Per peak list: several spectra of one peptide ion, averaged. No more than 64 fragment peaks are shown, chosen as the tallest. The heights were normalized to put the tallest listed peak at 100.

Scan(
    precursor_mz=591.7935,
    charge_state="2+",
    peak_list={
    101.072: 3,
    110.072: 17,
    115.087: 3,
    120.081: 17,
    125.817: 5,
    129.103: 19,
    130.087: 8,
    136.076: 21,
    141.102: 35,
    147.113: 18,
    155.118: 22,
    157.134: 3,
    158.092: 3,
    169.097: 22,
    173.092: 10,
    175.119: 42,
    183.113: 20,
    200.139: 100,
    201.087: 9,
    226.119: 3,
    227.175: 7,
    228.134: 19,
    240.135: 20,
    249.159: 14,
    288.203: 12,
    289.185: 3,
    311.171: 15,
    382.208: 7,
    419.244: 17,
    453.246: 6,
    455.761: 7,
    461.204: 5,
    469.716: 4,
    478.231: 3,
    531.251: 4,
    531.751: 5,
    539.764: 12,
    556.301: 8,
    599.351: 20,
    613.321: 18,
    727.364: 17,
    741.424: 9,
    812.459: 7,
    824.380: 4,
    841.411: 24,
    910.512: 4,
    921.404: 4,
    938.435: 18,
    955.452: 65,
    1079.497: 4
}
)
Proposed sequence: NINNNGHMLR
Confidence in the match: 99%
Mods: none
Intensity explained: 50%
Assignments: 200.139 = a2, 955.452 = y8, 175.119 = y1, 841.411 = y7, 228.134 = b2, 938.435 = y8-NH3, 613.321 = y5, 110.072 = imm H, 727.364 = y6, 419.244 = y3, 288.203 = y2, 556.301 = y4, 824.380 = y7-NH3, 469.716 = y8-NH3 2+, 478.231 = y8 2+, 158.092 = y1-NH3

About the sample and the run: The origin of the sample is Escherichia coli. Fragmentation: HCD.